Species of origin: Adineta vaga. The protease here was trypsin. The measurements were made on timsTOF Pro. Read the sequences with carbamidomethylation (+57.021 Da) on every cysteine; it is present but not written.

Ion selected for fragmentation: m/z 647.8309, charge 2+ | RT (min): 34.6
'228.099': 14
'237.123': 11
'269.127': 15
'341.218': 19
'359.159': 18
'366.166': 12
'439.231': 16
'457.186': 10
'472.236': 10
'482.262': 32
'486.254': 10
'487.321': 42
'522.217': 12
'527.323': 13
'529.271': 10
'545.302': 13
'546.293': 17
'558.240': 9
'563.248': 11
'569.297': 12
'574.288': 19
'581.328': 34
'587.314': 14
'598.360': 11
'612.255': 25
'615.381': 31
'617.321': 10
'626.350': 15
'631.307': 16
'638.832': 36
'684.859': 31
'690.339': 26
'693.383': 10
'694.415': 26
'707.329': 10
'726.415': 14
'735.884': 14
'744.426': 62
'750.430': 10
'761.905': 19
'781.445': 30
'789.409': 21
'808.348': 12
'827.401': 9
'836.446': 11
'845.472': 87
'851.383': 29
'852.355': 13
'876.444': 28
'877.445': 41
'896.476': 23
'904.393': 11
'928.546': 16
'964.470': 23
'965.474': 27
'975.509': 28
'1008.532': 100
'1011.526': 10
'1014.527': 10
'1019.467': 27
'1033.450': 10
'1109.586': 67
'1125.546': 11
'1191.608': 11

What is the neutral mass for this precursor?
1293.647 Da = 2 × (m/z − 1.00728).

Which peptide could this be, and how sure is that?
NATYTEQLLNK, probability 0.90

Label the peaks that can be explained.
b3-H2O at 269.127; internal LLN at 341.218; internal TEQ at 359.159; internal TYT at 366.166; internal TEQL at 472.236; y4 at 487.321; internal YTEQ at 522.217; y9-H2O²⁺ at 546.293; y5-NH3 at 598.360; y5 at 615.381; p-H2O²⁺ at 638.832; y6-H2O at 726.415; y6 at 744.426; b7 at 808.348; y7 at 845.472; b8-NH3 at 904.393; y8 at 1008.532; y9 at 1109.586
Likely also present: EAAENSLVAYTK (2+), giving y4 at 482.262; y5 at 581.328; y6 at 694.415; y7 at 781.445